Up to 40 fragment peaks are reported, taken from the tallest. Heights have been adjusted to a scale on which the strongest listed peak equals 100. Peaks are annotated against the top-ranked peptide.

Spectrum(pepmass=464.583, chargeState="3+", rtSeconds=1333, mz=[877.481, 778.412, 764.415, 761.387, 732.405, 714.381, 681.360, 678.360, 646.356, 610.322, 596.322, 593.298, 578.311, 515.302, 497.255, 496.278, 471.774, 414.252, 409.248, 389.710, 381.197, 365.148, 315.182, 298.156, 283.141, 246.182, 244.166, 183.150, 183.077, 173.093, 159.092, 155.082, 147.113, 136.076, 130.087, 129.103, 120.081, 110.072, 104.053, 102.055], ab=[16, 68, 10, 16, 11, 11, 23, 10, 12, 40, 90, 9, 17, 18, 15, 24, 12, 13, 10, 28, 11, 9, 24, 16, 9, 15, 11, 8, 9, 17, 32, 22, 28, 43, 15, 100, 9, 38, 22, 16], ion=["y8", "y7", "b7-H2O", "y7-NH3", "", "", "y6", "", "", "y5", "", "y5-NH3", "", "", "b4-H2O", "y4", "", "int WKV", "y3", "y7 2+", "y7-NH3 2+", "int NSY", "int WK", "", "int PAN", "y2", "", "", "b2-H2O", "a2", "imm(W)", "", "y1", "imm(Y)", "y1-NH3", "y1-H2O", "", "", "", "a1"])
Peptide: EAWKVPANSYVK (confidence 0.99)
Modified residues: none; Theoretical neutral mass: 1390.7245 Da; Explained intensity: 66%; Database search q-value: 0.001; From protein: Large ribosomal subunit protein eL15 (rpl15e, P61370); Protein positions: 9-20; Observed mass: 1390.727 Da; Order taken from the database: E1-K4

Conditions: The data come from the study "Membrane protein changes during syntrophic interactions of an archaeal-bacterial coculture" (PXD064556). The study covers Nitratidesulfovibrio vulgaris str. Hildenborough and Methanococcus maripaludis S2. Conditions of this sample: material: whole cells; medium: CCMA medium, anaerobic, 37 °C; time: stationary phase. The proteins were cleaved with trypsin. Fragmentation by HCD; spectra measured on Orbitrap Exploris 480.